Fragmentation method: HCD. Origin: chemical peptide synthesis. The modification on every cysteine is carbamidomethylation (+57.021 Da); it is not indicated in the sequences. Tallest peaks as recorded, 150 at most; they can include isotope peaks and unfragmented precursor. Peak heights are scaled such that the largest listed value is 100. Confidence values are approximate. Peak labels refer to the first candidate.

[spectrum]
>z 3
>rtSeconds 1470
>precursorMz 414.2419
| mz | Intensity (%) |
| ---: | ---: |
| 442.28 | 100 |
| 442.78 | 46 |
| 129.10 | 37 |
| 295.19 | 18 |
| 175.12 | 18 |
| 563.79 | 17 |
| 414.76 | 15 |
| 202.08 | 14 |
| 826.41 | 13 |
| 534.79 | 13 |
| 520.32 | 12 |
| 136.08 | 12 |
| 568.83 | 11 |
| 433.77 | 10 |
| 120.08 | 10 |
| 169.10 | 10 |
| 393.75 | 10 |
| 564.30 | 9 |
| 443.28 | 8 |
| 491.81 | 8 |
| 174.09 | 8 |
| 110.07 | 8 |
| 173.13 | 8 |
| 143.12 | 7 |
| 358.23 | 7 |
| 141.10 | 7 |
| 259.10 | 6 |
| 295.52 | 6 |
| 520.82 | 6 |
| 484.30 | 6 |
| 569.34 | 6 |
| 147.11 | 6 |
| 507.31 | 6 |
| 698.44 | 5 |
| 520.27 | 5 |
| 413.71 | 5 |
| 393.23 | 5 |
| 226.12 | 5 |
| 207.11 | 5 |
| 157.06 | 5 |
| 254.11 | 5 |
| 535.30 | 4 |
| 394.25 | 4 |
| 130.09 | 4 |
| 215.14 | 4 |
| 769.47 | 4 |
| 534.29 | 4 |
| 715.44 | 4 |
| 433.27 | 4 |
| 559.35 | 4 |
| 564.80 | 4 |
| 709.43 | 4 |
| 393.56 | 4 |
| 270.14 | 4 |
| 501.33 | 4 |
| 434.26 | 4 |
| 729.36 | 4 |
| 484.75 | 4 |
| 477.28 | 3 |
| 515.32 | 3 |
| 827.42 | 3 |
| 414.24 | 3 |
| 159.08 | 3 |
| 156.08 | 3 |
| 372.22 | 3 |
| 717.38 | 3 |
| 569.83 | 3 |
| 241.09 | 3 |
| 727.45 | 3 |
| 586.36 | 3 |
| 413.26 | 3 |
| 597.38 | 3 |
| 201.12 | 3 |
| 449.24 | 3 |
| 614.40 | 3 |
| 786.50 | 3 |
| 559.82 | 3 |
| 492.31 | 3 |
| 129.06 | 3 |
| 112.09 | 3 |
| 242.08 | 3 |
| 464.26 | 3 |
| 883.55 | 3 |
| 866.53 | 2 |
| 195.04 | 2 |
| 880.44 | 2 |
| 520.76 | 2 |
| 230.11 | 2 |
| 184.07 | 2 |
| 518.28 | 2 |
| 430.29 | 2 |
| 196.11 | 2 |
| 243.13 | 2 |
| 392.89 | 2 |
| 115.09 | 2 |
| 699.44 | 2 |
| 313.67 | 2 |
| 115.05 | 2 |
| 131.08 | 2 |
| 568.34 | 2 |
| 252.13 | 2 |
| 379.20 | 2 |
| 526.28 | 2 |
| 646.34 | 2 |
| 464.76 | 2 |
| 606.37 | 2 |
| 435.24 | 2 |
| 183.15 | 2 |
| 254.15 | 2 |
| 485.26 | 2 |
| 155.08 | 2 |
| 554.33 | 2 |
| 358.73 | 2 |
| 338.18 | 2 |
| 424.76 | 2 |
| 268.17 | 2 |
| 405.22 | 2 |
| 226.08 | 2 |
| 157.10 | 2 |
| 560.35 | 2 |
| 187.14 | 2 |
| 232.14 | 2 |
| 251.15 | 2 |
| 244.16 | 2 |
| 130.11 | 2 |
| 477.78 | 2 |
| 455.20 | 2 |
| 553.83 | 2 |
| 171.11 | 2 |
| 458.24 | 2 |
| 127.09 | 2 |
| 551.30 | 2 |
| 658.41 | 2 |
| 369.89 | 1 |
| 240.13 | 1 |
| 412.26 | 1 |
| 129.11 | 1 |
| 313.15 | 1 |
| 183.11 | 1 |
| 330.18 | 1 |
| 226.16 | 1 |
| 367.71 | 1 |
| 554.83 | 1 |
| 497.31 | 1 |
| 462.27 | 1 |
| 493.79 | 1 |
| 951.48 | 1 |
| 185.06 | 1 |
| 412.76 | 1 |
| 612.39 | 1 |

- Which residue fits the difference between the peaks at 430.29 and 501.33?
  The distance between the peaks is 71.04, which fits the residue mass of alanine (A), 71.04.

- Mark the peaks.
  175.12 -> y1 +R, 430.29 -> y3 +VR, 501.33 -> y4 +A, 614.40 -> y5 +L, 358.23 -> y6(2+) +T, 786.50 -> y7 +A, 393.75 -> y7(2+), 883.55 -> y8 +P, 442.28 -> y8(2+), 491.81 -> y9(2+) +V, 520.32 -> y10(2+) +G, 202.08 -> b2 +NS, 259.10 -> b3 +G, 484.30 -> y4-NH3, 597.38 -> y5-NH3, 698.44 -> y6-NH3, 769.47 -> y7-NH3, 433.27 -> y8-H2O(2+), 433.77 -> y8-NH3(2+), 184.07 -> b2-H2O, 185.06 -> b2-NH3, 241.09 -> b3-H2O, 242.08 -> b3-NH3, 174.09 -> a2, 414.24 -> precursor(3+), 129.10 -> internal-GV-CO, 141.10 -> internal-PA-CO, 143.12 -> internal-AV-CO, 157.10 -> internal-GV, 169.10 -> internal-PA, 171.11 -> internal-AV, 187.14 -> internal-TL-CO, 215.14 -> internal-TL, 252.13 -> internal-PAT-H2O, 254.15 -> internal-GVP, 268.17 -> internal-VPA, 270.14 -> internal-PAT, 112.09 -> immonium R-NH3, 129.11 -> immonium R, 130.11 -> internal-GV-CO isotope, 358.73 -> y6(2+) isotope, 394.25 -> y7(2+) isotope, 442.78 -> y8(2+) isotope, 443.28 -> y8(2+) 2nd isotope, 492.31 -> y9(2+) isotope, 520.82 -> y10(2+) isotope, 699.44 -> y6-NH3 isotope

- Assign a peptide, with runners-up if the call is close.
  NSGVPATLAVRR [0.99]

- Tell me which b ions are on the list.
  b2 and b3.

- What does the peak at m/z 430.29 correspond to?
  The peak at m/z 430.29 comes from y3, that is, the last 3 residues (VRR), charge 1+.

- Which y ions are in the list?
  y1, y3, y4, y5, y6, y7, y8, y9 and y10.

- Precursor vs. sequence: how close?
  We calculate m/z 414.2422, so the error is -0.7 ppm.